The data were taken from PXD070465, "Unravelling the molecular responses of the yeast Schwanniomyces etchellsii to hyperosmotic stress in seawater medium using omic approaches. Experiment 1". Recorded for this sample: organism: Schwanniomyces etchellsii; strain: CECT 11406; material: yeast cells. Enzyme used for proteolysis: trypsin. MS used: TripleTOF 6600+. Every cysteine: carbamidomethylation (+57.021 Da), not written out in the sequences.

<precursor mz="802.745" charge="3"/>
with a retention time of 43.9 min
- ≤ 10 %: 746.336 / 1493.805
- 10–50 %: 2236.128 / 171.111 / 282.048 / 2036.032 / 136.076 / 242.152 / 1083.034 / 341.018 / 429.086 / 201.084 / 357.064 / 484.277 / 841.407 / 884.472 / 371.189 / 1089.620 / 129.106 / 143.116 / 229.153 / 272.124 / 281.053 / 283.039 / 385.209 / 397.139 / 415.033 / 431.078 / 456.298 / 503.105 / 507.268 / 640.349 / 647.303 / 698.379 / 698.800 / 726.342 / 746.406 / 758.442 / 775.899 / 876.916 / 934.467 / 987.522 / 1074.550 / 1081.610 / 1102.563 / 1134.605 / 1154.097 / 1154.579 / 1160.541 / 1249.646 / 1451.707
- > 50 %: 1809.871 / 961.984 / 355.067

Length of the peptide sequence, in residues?
The peptide is 22 residues long.

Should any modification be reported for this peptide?
Modifications to report: none.

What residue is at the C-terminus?
K = lysine.

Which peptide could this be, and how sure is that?
VAAELLGAMVSDFDKLVEENQK 99%

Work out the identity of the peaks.
1809.871 y16, 961.984 y17^2+, 2236.128 y20, 171.111 b2, 2036.032 y18, 242.152 b3, 1083.034 y19^2+, 484.277 b5, 841.407 y14^2+, 371.189 b4, 143.116 a2, 272.124 internal AAE, 385.209 internal AAEL, 647.303 y5, 726.342 y12^2+, 775.899 y13^2+, 876.916 y15^2+, 1074.550 y19-17^2+, 1102.563 y9, 1154.097 y21^2+, 1249.646 y10, 1451.707 y12

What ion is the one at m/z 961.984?
Peak at m/z 961.984, assigned y17^2+: the last 17 residues (LGAMVSDFDKLVEENQK), charge 2+.